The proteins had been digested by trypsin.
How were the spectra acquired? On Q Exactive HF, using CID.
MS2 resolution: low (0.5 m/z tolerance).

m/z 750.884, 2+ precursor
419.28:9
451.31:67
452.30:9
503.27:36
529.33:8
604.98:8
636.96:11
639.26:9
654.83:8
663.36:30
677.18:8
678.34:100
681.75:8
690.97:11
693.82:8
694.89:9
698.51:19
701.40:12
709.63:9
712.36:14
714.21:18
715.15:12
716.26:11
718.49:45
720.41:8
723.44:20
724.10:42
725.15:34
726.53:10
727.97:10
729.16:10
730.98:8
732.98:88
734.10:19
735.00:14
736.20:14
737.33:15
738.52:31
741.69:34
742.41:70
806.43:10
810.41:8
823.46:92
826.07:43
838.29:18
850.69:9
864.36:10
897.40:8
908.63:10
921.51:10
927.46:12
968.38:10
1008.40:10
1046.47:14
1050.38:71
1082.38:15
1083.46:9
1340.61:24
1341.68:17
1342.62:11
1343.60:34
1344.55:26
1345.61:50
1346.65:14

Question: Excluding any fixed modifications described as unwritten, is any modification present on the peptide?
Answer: Yes. On the peptide: a TMTpro tag on the N-terminus, carbamidomethylation on C5 and a TMTpro tag on K8.

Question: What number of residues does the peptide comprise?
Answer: The peptide is 8 residues long.

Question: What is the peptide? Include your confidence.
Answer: [+304.2071]-NGSDC[+57.0215]PDK[+304.2071]
Reliability: 90%
Could also be: none in contention

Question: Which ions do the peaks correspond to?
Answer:
* 678.34 = b4
* 823.46 = y4
* 1050.38 = b7
* 451.31 = y1
* 741.69 = p-H2O++
* 663.36 = y3
* 838.29 = b5
* 1082.38 = y7
* 1008.40 = y6-NH3
* 419.28 = b1
* 1083.46 = y7 13C
* 452.30 = y1 13C
* 810.41 = a5

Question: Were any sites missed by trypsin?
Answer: No missed sites.